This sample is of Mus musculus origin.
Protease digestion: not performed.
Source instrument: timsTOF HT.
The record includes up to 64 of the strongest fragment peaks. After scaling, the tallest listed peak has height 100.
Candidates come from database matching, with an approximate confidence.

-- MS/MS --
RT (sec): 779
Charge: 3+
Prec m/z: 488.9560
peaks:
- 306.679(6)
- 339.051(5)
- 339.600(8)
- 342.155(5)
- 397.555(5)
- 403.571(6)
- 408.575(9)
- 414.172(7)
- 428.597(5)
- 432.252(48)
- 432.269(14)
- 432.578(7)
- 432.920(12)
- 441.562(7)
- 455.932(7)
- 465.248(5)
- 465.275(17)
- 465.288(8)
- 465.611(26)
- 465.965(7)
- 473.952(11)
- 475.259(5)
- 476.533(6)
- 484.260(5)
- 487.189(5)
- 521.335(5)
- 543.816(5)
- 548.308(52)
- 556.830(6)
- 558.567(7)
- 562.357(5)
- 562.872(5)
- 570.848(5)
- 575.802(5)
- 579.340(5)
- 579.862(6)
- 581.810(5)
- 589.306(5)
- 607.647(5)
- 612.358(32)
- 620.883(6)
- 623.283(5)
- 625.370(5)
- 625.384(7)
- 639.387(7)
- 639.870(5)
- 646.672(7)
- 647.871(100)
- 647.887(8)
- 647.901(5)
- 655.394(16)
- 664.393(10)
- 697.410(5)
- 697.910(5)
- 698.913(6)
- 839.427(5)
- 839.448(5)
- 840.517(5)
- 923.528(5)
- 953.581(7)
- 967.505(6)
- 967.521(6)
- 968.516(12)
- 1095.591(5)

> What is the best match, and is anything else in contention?
* AVAKKQIDRLWH (99%)

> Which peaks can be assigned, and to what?
342.155 [y2] | 839.448 [y6] | 967.505 [y7] | 484.260 [y7 2+] | 1095.591 [y8] | 548.308 [y8 2+] | 612.358 [y9 2+] | 408.575 [y9 3+] | 647.871 [y10 2+] | 432.252 [y10 3+] | 697.410 [y11 2+] | 465.275 [y11 3+] | 562.357 [b10 2+] | 655.394 [b11 2+] | 475.259 [y7-H2O 2+] | 465.611 [y11 3+ M+1] | 697.910 [y11 2+ M+1]